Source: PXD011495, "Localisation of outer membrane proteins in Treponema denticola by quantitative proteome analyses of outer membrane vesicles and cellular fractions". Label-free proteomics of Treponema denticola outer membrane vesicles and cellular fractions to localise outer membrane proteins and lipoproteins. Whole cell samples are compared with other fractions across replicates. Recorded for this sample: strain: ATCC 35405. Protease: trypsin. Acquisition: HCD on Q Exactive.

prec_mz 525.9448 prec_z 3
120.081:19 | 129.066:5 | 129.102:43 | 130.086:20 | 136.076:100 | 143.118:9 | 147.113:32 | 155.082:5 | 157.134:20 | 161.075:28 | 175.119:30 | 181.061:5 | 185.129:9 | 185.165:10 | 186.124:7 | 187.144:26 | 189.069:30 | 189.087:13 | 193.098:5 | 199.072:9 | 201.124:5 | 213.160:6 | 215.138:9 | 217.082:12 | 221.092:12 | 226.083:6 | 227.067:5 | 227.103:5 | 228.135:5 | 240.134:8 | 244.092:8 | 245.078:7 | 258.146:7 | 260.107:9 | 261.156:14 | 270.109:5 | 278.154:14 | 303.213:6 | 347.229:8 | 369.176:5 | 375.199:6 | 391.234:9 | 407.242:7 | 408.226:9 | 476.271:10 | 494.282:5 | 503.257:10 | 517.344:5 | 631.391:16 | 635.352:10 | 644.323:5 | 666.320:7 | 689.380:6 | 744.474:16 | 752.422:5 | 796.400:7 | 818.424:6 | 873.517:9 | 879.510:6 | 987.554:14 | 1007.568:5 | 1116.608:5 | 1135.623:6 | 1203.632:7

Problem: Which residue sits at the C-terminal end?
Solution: Arginine, symbol R.

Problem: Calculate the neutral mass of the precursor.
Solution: Mass (neutral) 1574.813 Da, computed as (m/z − 1.00728) × 3.

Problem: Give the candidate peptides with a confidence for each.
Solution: GMALSENELNTLKR
How sure: firm

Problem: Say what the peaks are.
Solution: 161.075 is a2, 175.119 is y1, 189.069 is b2, 260.107 is b3, 303.213 is y2, 494.282 is y8²⁺, 517.344 is y4, 631.391 is y5, 744.474 is y6, 873.517 is y7, 987.554 is y8, 1116.608 is y9, 1203.632 is y10

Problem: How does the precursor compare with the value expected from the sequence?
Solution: The expected m/z is 525.9435, making the error +2.5 ppm.